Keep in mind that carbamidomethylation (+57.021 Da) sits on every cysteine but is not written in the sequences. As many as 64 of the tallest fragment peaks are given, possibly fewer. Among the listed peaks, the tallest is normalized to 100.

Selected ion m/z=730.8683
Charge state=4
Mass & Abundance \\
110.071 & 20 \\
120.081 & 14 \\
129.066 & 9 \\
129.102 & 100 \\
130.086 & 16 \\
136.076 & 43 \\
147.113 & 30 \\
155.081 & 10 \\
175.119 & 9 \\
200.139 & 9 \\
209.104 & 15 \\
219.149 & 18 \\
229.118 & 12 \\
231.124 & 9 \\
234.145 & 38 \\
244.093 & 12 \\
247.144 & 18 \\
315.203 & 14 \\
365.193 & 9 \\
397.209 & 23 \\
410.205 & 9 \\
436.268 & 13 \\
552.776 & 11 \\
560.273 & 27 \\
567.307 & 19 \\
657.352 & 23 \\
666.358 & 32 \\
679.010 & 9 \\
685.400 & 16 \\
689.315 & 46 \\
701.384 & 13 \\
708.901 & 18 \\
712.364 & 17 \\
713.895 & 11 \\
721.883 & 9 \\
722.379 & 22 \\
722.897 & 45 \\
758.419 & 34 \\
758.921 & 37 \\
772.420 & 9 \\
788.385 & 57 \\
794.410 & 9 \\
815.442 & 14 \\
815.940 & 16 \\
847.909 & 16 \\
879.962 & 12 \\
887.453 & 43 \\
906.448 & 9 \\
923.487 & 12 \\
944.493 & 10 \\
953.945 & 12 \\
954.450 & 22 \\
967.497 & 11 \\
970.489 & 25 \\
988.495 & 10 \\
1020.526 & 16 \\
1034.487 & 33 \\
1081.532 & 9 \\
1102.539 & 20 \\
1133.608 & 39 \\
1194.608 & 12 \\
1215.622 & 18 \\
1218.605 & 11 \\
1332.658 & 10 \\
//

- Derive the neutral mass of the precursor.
  It comes to 2919.444 Da, via (m/z − 1.00728) × 4.

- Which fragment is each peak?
  y1+ +K 147.113, y2+ +S 234.145, y3+ +Y 397.209, y4+ +Y 560.273, y5+ +E 689.315, y6+ +V 788.385, y7+ +V 887.453, y8+ +M(ox) 1034.487, b4+ 436.268, b9+ 1020.526, b10+ +I 1133.608, b10++ 567.307, b12++ +PT 666.358, b13++ +L 722.897, b14++ +A 758.419, b15++ +N 815.442, b16++ +E 879.962, y1-H2O+ 129.102, y1-NH3+ 130.086, y8-CH4SO+ 970.489, b12-H2O++ 657.352, b13-H2O++ 713.895, internal HA 209.104, internal VE 229.118, internal NE 244.093, imm. H 110.071, imm. Y 136.076, b14++ isotope 758.921, b15++ isotope 815.940

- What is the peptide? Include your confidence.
  1. VKHAPSRDEIPTLANEQM(ox)VVEYYSK: 99%